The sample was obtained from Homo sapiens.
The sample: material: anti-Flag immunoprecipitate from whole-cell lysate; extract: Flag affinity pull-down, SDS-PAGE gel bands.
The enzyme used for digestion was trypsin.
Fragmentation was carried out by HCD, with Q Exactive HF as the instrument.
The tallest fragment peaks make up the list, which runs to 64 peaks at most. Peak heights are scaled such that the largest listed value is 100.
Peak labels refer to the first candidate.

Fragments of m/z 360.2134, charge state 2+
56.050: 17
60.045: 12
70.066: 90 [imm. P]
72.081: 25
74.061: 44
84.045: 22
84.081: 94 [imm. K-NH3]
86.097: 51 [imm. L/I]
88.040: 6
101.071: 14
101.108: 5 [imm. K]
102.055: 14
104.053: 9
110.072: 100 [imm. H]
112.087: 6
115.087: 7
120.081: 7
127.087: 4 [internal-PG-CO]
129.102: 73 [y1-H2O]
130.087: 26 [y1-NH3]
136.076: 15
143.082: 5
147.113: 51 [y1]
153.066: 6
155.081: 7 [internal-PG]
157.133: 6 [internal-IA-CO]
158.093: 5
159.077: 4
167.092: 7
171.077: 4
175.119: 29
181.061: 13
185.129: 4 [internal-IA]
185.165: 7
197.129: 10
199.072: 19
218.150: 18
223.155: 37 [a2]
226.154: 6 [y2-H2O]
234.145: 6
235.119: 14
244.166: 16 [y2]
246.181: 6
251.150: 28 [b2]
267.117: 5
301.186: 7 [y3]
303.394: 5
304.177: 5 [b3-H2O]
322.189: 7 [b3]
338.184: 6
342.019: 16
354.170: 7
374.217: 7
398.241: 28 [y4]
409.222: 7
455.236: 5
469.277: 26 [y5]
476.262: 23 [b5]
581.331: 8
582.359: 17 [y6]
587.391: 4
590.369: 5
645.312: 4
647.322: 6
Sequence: HIAPGPK (99%)
PTMs: none
Calculated monoisotopic mass: 718.4126 Da
Precursor error: -0.5 ppm
Bonds covered: 6 of 6
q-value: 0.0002
From protein: Synemin (SYNM, O15061)
Neutral mass: 718.412 Da